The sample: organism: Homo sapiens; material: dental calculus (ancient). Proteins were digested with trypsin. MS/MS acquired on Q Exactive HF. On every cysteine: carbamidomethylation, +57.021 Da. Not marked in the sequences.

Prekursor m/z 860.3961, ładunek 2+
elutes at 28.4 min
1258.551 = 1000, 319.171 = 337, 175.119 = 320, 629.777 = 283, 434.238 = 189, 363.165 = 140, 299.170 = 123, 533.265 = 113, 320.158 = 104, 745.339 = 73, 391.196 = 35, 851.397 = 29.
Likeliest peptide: YGVAAPGTEEPDVDSGR
How sure: 0.90
Mods: none | Calculated monoisotopic mass: 1718.7748 Da | Error: +1.7 ppm | Explained intensity: 87% | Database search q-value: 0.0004 | Order taken from the database: Y1-V3, P6-E10, P11-D12, V13-D14, S15-G16
Matched peaks: {"y12+": 1258.551, "y3+": 319.171, "y1+": 175.119, "y12++": 629.777, "internal GVAA": 299.170, "y5+": 533.265, "b3+": 320.158, "y7+": 745.339, "b4+": 391.196}